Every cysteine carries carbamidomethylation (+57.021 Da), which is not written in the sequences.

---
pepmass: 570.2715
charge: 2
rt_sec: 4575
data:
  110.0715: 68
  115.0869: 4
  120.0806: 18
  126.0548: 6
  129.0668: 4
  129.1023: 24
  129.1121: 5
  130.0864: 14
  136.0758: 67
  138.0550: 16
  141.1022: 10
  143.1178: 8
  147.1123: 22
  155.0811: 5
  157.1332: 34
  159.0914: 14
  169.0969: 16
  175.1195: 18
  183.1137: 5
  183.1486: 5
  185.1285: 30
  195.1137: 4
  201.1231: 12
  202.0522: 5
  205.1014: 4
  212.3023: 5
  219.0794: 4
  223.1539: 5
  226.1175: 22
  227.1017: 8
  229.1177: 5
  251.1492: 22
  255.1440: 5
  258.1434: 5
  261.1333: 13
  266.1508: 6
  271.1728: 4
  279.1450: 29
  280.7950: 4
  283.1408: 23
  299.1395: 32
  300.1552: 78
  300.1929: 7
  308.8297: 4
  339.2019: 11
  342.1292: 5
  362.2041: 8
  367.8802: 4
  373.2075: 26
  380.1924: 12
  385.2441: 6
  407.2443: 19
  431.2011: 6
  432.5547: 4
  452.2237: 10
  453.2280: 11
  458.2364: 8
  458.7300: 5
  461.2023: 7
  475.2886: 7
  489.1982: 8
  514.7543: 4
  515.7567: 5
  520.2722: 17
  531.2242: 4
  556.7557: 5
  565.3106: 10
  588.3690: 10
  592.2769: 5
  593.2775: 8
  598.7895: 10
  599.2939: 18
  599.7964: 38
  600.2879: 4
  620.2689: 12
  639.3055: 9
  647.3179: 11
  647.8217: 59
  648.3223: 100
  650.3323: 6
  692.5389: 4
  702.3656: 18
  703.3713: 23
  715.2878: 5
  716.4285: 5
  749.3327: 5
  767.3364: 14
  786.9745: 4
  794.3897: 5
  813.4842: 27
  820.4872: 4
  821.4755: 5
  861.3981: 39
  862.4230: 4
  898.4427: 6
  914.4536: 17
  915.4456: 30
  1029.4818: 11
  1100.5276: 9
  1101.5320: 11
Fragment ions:
ion	m/z
y1	147.1123
y3	373.2075
y4	520.2722
y7	861.3981
y7^2	431.2011
b2	279.1450
b5	620.2689
b6	767.3364
y1-H2O	129.1023
y1-NH3	130.0864
y2-H2O	258.1434
b2-H2O	261.1333
b6-H2O	749.3327
a2	251.1492
internal-PED	342.1292
internal-PEDF	489.1982
internal-PEDFPE	715.2878
H immonium	110.0715
F immonium	120.0806
Top candidate: [Formyl]-LHPEDFPEK
How sure: 0.80
Measured neutral mass: 1138.528 Da

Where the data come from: This sample is of Mus musculus origin. Sample conditions: genotype: wild type; material: heart; extract: integral membrane fraction (carbonate-extracted); time: adult. Enzymatic digestion was performed using trypsin.